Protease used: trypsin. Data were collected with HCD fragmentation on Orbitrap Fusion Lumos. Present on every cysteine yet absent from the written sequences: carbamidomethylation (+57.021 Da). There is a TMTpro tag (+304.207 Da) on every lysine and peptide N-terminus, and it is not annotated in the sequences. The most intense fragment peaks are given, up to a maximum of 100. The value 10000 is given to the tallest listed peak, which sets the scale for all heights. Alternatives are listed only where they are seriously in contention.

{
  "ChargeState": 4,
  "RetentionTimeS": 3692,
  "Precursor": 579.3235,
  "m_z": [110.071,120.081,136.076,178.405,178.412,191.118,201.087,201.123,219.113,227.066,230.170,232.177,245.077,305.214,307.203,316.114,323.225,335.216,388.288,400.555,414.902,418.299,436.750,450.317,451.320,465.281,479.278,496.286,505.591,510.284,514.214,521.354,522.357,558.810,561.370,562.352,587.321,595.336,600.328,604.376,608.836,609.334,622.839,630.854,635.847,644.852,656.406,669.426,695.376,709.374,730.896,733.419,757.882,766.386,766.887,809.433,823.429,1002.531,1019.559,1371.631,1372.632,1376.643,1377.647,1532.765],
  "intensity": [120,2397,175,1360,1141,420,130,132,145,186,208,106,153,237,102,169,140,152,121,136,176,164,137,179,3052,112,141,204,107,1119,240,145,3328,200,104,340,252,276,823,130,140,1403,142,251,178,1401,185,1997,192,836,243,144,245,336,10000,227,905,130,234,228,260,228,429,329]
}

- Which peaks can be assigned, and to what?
  - immonium F, 120.081
- AF-CO internal, 191.118
- EA internal, 201.087
- AF internal, 219.113
- ED-H2O internal, 227.066
- ED internal, 245.077
- whole tag, 305.214
- AED internal, 316.114
- y3 2+, 335.216
- b5 2+, 436.750
- y1, 451.320
- b6 2+, 510.284
- PTAED internal, 514.214
- y2, 522.357
- b7 2+, 558.810
- b8-H2O 2+, 600.328
- b8 2+, 609.334
- b9-H2O 2+, 635.847
- b9 2+, 644.852
- y3, 669.426
- b10 2+, 709.374
- b11-H2O 2+, 757.882
- b11 2+, 766.887
- b12 2+, 823.429
- b6-NH3, 1002.531
- b6, 1019.559
- b11, 1532.765

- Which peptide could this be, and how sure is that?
  1) NRPEAFPTAEDIFAK 99%

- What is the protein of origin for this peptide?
  Mediator of RNA polymerase II transcription subunit 12 (MED12, Q93074), residues 818 to 832.

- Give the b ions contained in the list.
  b5, b6, b7, b8, b9, b10, b11 and b12.

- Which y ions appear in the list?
  y1, y2 and y3.

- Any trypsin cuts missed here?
  None.